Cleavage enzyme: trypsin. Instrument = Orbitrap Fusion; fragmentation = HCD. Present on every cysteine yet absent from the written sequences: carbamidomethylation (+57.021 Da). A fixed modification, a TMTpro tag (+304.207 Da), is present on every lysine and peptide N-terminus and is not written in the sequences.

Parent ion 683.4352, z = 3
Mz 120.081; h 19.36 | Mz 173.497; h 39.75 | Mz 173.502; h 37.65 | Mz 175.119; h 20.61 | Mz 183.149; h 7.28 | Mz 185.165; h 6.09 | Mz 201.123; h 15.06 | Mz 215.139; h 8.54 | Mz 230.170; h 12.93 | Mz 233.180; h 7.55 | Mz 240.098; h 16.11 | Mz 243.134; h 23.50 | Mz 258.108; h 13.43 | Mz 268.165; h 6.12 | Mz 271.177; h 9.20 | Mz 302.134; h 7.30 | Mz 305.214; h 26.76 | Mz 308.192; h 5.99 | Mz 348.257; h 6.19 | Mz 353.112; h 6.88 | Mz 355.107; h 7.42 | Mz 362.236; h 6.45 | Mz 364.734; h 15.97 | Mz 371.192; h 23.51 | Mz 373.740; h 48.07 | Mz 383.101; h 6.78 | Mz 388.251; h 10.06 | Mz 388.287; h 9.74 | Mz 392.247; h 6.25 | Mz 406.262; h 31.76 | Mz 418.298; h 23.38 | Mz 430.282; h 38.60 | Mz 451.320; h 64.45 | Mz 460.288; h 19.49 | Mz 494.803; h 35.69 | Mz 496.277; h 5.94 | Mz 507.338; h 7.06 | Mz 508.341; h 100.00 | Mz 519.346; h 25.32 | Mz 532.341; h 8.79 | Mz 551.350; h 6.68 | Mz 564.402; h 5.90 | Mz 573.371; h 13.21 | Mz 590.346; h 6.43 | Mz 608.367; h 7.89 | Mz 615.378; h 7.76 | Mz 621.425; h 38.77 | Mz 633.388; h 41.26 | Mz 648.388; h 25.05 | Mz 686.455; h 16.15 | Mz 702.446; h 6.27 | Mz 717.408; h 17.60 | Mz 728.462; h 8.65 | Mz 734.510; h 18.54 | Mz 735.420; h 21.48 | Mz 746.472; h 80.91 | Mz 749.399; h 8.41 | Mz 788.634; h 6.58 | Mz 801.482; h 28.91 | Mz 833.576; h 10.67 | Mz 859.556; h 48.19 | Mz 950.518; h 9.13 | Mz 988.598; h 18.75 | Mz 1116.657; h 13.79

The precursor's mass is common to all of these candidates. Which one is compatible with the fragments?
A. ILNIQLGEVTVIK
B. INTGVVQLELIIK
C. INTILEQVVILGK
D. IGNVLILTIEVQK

INTILEQVVILGK, listed as C. Matched b and y ions by option: 4 for A, 5 for B, 12 for C and 2 for D.

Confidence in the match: confident, 99%
Marked peaks: 305.214 [cleaved tag]; 371.192 [internal LEQ]; 418.298 [b1]; 451.320 [y1]; 508.341 [y2]; 532.341 [b2]; 615.378 [b3-18]; 621.425 [y3]; 633.388 [b3]; 728.462 [b4-18]; 734.510 [y4]; 746.472 [b4]; 833.576 [y5]; 859.556 [b5]; 988.598 [b6]; 1116.657 [b7]